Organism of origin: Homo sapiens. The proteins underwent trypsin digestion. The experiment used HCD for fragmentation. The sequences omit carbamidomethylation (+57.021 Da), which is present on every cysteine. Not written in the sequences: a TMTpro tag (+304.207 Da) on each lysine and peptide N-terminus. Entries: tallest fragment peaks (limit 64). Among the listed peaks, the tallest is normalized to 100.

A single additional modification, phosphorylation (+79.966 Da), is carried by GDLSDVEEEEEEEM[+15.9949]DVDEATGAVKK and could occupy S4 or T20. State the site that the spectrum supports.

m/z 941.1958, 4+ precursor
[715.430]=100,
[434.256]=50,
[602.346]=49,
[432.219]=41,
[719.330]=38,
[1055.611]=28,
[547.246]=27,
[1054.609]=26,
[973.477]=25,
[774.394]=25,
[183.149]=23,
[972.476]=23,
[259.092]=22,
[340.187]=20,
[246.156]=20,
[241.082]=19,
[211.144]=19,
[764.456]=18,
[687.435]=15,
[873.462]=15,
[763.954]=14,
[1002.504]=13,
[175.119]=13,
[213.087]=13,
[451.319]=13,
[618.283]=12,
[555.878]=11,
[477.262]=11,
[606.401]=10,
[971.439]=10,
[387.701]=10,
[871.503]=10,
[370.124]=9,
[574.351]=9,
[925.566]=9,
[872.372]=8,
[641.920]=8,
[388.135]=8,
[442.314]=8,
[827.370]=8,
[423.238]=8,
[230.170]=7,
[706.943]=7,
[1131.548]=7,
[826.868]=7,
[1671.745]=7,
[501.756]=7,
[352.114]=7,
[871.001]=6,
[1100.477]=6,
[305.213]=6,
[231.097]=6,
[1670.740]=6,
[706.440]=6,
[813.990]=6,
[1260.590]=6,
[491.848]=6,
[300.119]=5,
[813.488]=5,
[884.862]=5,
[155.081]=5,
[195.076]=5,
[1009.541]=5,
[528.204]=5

It sits on S4: GDLS[+79.9663]DVEEEEEEEM[+15.9949]DVDEATGAVKK. For y6(2+) at 606.401, y9(2+) at 763.954 and b6 at 971.439, S4 gives a match and placement on T20 gives none.

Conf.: confident
Assignments:
b5-98	774.394
y9(2+) isotope	764.456
b6-98	873.462
y9(2+)	763.954
b7-98	1002.504
y1	451.319
y5(2+)	555.878
b2	477.262
y6(2+)	606.401
b6	971.439
y11(2+) isotope	871.503
b5	872.372
y7(2+)	641.920
y2(2+)	442.314
y8(2+) isotope	706.943
b8-98	1131.548
y11(2+)	871.001
b7	1100.477
intact tag	305.213
y8(2+)	706.440
y10(2+) isotope	813.990
b9-98	1260.590
y3(2+)	491.848
y10(2+)	813.488